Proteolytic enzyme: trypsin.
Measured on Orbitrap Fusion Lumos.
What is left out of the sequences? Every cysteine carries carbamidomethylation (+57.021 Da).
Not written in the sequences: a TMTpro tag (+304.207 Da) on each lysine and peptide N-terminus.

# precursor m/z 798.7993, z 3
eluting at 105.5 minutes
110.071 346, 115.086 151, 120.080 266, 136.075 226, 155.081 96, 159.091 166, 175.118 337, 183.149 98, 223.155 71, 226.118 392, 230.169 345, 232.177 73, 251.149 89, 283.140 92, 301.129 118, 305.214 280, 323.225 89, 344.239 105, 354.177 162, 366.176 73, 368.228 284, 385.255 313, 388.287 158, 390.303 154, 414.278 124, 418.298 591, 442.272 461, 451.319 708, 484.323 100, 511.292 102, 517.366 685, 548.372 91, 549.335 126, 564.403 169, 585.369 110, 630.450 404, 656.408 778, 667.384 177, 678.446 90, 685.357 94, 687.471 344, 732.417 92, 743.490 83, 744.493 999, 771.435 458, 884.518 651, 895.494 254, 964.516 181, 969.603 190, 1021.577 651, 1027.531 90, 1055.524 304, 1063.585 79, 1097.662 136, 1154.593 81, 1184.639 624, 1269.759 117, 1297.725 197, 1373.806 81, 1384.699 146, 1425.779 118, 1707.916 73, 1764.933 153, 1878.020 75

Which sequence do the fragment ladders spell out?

With m/z 798.7993 and charge 3+, the precursor has a neutral mass of 2393.376 Da.

y ions read from the C-terminal end; the starting point is water plus a proton (19.018):
y1 175.118: +156.100 = R
y3 385.255: +210.137 = possibly L/I + P (order not shown)
y4 484.323: +99.068 = V
y5 585.369: +101.046 = T
y6 656.408: +71.039 = A
y7 771.435: +115.027 = D
y8 884.518: +113.083 = L/I
y9 1021.577: +137.059 = H
y10 1184.639: +163.062 = Y
y11 1297.725: +113.086 = L/I
y12 1425.779: +128.054 = Q
y ion 1707.916: +282.137 = a gap of unknown composition
y ion 1764.933: +57.017 = G
y ion 1878.020: +113.087 = L/I
From the last y ion up to MH+: 516.36 = possibly L/I + V, after taking off the terminal +304.21 (order not shown)

The b ladder begins at 1.007 (a proton) and is read from the N-terminus:
b1 418.298: +417.291 = L/I with the terminal +304.21
b2 517.366: +99.068 = V
b3 630.450: +113.084 = L/I
b4 687.471: +57.021 = G
b5 744.493: +57.022 = G
b7 969.603: +225.110 = possibly P + Q (order not shown)
b8 1097.662: +128.059 = Q
b10 1373.806: +276.144 = possibly L/I + Y (order not shown)

Together the steps give LVLGG[225.110]QLYHLDATV[210.137]R, with each open stretch written as its mass. Each L may be isoleucine.

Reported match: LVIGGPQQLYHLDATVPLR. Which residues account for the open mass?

PQ weighs 225.111, for the gap of 225.110.
PL weighs 210.137, for the gap of 210.137.
The peptide's calculated mass is 2393.376 Da.

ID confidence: high, 99%
Fragment ions: y1 at 175.118 | y3 at 385.255 | y4 at 484.323 | y5 at 585.369 | y6 at 656.408 | y7 at 771.435 | y8 at 884.518 | y9 at 1021.577 | y9(2+) at 511.292 | y10 at 1184.639 | y11 at 1297.725 | y12 at 1425.779 | y15 at 1707.916 | y16 at 1764.933 | y17 at 1878.020 | b1 at 418.298 | b2 at 517.366 | b3 at 630.450 | b4 at 687.471 | b5 at 744.493 | b7 at 969.603 | b8 at 1097.662 | b10 at 1373.806 | y3-NH3 at 368.228 | a1 at 390.303 | GP internal at 155.081 | HL-CO internal at 223.155 | PQ internal at 226.118 | HL internal at 251.149 | GPQ internal at 283.140 | YH internal at 301.129 | PQQ internal at 354.177 | HLD internal at 366.176 | Imm-H at 110.071 | Imm-Y at 136.075 | intact tag at 305.214